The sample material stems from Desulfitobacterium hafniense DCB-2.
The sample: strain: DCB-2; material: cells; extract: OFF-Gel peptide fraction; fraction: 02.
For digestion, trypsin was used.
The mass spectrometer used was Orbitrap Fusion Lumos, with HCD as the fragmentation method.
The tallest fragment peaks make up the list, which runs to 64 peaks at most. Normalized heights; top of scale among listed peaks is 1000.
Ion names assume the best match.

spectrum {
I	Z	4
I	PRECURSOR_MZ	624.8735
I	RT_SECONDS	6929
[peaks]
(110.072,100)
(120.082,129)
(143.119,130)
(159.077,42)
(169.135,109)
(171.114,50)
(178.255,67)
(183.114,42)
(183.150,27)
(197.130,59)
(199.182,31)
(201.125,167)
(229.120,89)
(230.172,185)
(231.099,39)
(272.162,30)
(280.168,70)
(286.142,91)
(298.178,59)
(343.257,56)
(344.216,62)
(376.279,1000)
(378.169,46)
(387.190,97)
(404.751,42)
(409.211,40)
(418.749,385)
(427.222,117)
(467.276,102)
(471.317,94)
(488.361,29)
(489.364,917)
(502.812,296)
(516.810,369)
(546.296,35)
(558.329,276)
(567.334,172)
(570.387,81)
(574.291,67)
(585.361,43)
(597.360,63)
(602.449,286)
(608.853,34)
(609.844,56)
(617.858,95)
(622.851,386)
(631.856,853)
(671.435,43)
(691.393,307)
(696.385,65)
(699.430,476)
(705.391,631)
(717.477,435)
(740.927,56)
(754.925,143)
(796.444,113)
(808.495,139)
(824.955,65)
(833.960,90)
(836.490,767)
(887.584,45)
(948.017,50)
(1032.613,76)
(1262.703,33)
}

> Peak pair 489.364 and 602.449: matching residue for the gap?
A difference of 113.085 is observed; it matches leucine or isoleucine (L/I), residue mass 113.084.

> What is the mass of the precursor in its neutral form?
The value is 2495.465 Da, the product of (m/z − 1.00728) and 4.

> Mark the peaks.
376.279: y1
489.364: y2
602.449: y3
717.477: y4
887.584: y6
343.257: b1
471.317: b2
570.387: b3
699.430: b4
836.490: b5
418.749: b5 2+
467.276: b6 2+
1032.613: b7
516.810: b7 2+
567.334: b8 2+
1262.703: b9
631.856: b9 2+
705.391: b10 2+
754.925: b11 2+
833.960: b13 2+
948.017: b15 2+
558.329: b8-H2O 2+
622.851: b9-H2O 2+
696.385: b10-H2O 2+
796.444: b12-H2O 2+
824.955: b13-H2O 2+
671.435: a4
808.495: a5
143.119: internal-GI-CO
159.077: internal-TG
169.135: internal-PV-CO
171.114: internal-GI
183.114: internal-VT-H2O
197.130: internal-PV
201.125: internal-VT
229.120: internal-VE
231.099: internal-TE
272.162: internal-TGI
280.168: internal-PVT-H2O
286.142: internal-GID
298.178: internal-PVT
378.169: internal-TEF
387.190: internal-TGID
427.222: internal-PVTE
574.291: internal-PVTEF
110.072: H immonium
120.082: F immonium
230.172: whole tag

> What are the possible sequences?
(tmt)-IQVEHPVTEFVTGIDLLK(tmt) (confident)

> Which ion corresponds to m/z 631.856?
The ion b9 2+ accounts for m/z 631.856: the first 9 residues (IQVEHPVTE), charge 2+.

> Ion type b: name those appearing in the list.
b1, b2, b3, b4, b5, b6, b7, b8, b9, b10, b11, b13 and b15.

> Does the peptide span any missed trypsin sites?
Zero missed sites.

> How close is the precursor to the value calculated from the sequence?
That is an error of +9.8 ppm, since the calculated m/z is 624.8674.